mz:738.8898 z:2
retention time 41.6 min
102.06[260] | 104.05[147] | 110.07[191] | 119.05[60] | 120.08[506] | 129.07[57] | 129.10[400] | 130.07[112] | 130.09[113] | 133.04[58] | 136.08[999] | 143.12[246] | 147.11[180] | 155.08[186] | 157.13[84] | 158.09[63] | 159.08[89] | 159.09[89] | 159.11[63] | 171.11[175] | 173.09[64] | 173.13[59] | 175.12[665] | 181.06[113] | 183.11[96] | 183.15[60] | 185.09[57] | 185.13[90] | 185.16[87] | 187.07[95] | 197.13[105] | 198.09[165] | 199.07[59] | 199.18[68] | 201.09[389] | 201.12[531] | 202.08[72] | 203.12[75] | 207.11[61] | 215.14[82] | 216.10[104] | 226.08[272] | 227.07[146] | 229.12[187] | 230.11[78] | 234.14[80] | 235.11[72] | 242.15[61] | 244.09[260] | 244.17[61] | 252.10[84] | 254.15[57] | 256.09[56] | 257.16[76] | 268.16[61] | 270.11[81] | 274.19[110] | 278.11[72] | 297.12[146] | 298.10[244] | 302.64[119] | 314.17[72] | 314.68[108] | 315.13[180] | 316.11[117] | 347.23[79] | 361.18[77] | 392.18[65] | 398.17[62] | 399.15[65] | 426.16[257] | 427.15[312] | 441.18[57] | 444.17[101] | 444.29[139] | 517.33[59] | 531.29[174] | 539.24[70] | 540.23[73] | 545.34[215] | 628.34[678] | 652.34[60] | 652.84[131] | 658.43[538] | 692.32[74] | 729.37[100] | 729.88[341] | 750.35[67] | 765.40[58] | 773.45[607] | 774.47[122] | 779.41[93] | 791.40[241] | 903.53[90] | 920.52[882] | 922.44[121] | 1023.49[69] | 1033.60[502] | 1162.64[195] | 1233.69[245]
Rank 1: QDAELFDLTAVVR (confidence 0.99)
Modified residues: none; Formula: C65H105N17O22; Calculated mass: 1475.7620 Da; Precursor mass error: +2.1 ppm; Matched intensity: 54%; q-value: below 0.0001; Neutral mass: 1475.765 Da; Order not fixed by the main ion series: Q1-D2, A10-V11
Interpreted peaks: 102.06 = imm(E) | 120.08 = imm(F) | 143.12 = int(AV-CO) | 155.08 = int(TA-H2O) | 158.09 = y1-NH3 | 159.08 = int(DA-CO) | 171.11 = int(AV) | 173.09 = int(TA) | 175.12 = y1 | 187.07 = int(DA) | 197.13 = int(LT-H2O) | 201.09 = int(AE) | 215.14 = int(LT) | 216.10 = a2 | 226.08 = b2-H2O | 227.07 = b2-NH3 | 244.09 = b2 | 257.16 = y2-NH3 | 274.19 = y2 | 297.12 = b3-H2O | 298.10 = b3-NH3 | 314.17 = int(AEL) | 315.13 = b3 | 316.11 = int(DAE) | 426.16 = b4-H2O | 427.15 = b4-NH3 | 444.17 = b4 | 444.29 = y4 | 539.24 = b5-H2O | 540.23 = b5-NH3 | 545.34 = y5 | 658.43 = y6 | 729.88 = precursor-H2O^2 | 773.45 = y7 | 920.52 = y8 | 1033.60 = y9 | 1162.64 = y10 | 1233.69 = y11
Probably co-isolated: DLYSNVVLSGGSTMYPGIADR/3 at m/z 739.03, with 229.12 = b2 | 361.18 = y3 | 392.18 = b3 | 531.29 = y5 | 628.34 = y6 | 692.32 = b6 | 791.40 = y7 | 922.44 = y8 | 1023.49 = y9

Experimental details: The sample comes from Echinococcus multilocularis. Sample details: material: metacestode vesicle tissue; method: nanoLC C18, Q Exactive, data-dependent label-free. Digest: trypsin. Fragmentation | HCD.